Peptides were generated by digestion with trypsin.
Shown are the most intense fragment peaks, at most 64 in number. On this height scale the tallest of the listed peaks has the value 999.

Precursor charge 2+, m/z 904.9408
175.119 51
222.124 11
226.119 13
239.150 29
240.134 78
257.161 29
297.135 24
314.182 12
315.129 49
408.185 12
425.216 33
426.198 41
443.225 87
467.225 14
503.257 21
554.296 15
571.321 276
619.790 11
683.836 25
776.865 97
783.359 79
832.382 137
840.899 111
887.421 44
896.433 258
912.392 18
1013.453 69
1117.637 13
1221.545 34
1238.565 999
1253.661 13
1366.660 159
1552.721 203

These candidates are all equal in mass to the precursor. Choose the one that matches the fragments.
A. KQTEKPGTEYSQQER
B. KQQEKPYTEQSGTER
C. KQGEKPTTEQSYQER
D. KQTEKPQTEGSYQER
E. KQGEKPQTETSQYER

E, namely KQGEKPQTETSQYER.

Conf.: 99%
Peaks accounted for:
- y10, 1238.565
- b5, 571.321
- prec-NH3 2+, 896.433
- y13, 1552.721
- y11, 1366.660
- y14-NH3 2+, 832.382
- y14 2+, 840.899
- y13 2+, 776.865
- b4, 443.225
- y6, 783.359
- b2-NH3, 240.134
- y8, 1013.453
- y1, 175.119
- int QGE, 315.129
- b4-NH3, 426.198
- y10-NH3, 1221.545
- b4-H2O, 425.216
- b2, 257.161
- b2-H2O, 239.150
- y11 2+, 683.836
- b5-NH3, 554.296
- y3, 467.225
- int PQ, 226.119
- b3, 314.182
- y10 2+, 619.790